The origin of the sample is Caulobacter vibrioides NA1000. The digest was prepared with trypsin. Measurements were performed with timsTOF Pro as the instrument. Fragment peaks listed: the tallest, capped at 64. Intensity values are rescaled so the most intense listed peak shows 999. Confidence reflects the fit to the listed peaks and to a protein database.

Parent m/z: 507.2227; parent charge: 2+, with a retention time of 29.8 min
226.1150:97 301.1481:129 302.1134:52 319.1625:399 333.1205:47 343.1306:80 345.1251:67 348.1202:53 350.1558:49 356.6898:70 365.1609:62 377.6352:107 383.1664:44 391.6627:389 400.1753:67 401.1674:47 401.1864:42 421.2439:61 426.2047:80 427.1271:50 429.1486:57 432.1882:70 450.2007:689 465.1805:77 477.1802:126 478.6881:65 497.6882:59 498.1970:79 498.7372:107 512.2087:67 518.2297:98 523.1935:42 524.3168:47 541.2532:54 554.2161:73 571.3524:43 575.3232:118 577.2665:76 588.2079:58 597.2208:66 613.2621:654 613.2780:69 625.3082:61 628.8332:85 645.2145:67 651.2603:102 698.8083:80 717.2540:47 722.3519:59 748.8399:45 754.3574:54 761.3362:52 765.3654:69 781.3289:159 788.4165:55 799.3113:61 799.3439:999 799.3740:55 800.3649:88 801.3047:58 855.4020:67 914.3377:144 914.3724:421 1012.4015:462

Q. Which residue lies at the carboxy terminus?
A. K, lysine.

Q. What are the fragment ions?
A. y3-H2O+ (301.1481), internal DW (302.1134), y3+ (319.1625), b3-H2O+ (383.1664), y6-NH3++ (391.6627), y6++ (400.1753), b3+ (401.1864), y4-H2O+ (432.1882), y4+ (450.2007), y5+ (613.2621), y6-H2O+ (781.3289), y6+ (799.3439), y7+ (914.3724)

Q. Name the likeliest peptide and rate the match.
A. VDWYMDGK - 0.99

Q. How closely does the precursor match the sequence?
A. The calculated m/z is 507.2235, so the error is -1.5 ppm.

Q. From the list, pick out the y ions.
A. y3, y4, y5, y6 and y7.

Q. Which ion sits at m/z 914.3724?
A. m/z 914.3724 is identified as y7+, representing the last 7 residues (DWYMDGK), charge 1+.